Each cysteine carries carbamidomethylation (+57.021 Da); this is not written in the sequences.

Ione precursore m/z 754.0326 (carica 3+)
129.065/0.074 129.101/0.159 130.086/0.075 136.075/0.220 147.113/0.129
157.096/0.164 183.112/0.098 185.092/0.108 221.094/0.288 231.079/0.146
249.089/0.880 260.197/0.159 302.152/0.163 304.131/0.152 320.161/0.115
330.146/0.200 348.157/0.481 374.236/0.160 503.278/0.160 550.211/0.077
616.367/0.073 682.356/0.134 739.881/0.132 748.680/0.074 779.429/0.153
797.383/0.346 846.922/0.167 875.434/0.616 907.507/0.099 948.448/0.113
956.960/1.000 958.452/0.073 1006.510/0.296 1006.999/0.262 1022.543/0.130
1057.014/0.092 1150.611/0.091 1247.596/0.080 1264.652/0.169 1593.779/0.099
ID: M[+15.9949]TVYGVDDVNQDKYIENLK
Match confidence: confident
Alternatives: nothing close
Mods: oxidation on M1 | Bond coverage: 18 of 18 | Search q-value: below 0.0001 | Protein match: Probable replication factor A 73 kDa subunit (rpa-1, Q19537) | Residues whose order the peaks leave open: none
What each peak is: 147.113 (y1), 260.197 (y2), 374.236 (y3), 503.278 (y4), 616.367 (y5), 779.429 (y6), 907.507 (y7), 1022.543 (y8), 1150.611 (y9), 1264.652 (y10), 682.356 (y11²⁺), 739.881 (y12²⁺), 1593.779 (y13), 797.383 (y13²⁺), 846.922 (y14²⁺), 875.434 (y15²⁺), 956.960 (y16²⁺), 1006.510 (y17²⁺), 1057.014 (y18²⁺), 249.089 (b2), 348.157 (b3), 129.101 (y1-H2O), 130.086 (y1-NH3), 948.448 (y16-NH3²⁺), 185.092 (b2-CH4SO), 231.079 (b2-H2O), 330.146 (b3-H2O), 221.094 (a2), 320.161 (a3), 157.096 (GV internal), 136.075 (imm(Y))

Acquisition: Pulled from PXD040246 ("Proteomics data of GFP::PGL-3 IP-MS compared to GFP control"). Origin (species): Caenorhabditis elegans. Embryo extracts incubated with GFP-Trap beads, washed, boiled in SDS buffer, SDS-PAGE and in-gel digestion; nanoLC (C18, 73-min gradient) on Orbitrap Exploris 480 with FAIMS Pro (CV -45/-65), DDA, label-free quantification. Peptides were produced with trypsin as the protease. Which instrument and fragmentation? Orbitrap Exploris 480 and HCD.